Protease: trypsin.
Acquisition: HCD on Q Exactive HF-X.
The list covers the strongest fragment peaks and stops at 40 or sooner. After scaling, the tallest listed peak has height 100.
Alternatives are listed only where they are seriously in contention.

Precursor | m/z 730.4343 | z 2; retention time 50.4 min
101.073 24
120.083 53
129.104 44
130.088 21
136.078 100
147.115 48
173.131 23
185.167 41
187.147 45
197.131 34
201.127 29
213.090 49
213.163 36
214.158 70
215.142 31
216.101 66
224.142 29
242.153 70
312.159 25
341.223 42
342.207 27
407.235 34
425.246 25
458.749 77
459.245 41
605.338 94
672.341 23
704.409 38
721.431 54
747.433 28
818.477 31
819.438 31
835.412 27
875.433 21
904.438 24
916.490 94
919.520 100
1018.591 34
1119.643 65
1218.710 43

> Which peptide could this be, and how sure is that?
QLVTVTATLGETVK (near certain)

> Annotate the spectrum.
mz,ion
101.073,a1
129.104,y1-H2O
130.088,y1-NH3
147.115,y1
173.131,internal VT-CO
185.167,internal LV-CO
187.147,internal TL-CO
197.131,internal TL-H2O
201.127,internal VT
213.163,internal LV
214.158,a2
215.142,internal TL
224.142,b2-H2O
242.153,b2
341.223,b3
425.246,b4-NH3
721.431,precursor-H2O²⁺
747.433,y7
818.477,y8
919.520,y9
1018.591,y10
1119.643,y11
1218.710,y12

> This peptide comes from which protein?
Aconitate hydratase (acnA, A0A1D2K4S7, Brochothrix thermosphacta), residues 851 to 864 (not unique: other genes encoding it, 1).